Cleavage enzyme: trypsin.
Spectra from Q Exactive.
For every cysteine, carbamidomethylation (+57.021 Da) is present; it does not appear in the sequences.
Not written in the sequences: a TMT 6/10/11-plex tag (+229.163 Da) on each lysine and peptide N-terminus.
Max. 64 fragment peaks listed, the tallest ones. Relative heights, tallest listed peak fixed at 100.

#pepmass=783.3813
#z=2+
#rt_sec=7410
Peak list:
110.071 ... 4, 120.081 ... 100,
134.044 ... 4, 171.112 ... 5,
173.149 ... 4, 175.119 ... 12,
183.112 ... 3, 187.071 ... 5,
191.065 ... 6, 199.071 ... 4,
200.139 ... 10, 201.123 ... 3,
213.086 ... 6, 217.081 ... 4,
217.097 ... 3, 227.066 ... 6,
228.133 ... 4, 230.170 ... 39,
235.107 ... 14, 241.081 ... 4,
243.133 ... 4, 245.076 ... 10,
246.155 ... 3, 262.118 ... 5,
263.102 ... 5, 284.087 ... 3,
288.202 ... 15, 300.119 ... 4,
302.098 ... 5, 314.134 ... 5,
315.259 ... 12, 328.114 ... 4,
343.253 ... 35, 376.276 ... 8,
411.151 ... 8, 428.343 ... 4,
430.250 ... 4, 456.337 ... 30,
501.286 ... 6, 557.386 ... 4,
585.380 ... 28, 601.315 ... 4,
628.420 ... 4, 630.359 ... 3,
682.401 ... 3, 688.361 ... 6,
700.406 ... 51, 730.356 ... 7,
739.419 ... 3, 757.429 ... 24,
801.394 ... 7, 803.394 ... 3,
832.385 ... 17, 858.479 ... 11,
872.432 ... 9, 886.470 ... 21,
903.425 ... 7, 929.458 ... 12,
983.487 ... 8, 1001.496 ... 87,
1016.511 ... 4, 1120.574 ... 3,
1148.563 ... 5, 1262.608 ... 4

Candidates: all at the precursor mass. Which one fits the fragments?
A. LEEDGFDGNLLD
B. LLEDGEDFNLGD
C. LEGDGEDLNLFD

B - LLEDGEDFNLGD. Matched b and y ion counts: 2 for A, 11 for B and 2 for C.

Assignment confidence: 0.99
Matched peaks:
120.081 imm. F
1001.496 b7
700.406 b4
230.170 tag ion
343.253 b1
456.337 b2
585.380 b3
757.429 b5
886.470 b6
235.107 internal DF-CO
315.259 a1
858.479 a6
245.076 internal ED
200.139 internal NL-CO
983.487 b7-H2O
227.066 internal ED-H2O
191.065 y2
171.112 internal LG
1148.563 b8
262.118 internal FN
263.102 internal DF
302.098 internal EDG
187.071 internal GE
557.386 a3
1262.608 b9
228.133 internal NL
134.044 y1
428.343 a2
217.081 internal ED-CO
243.133 internal LE
1120.574 a8
284.087 internal EDG-H2O
682.401 b4-H2O
739.419 b5-H2O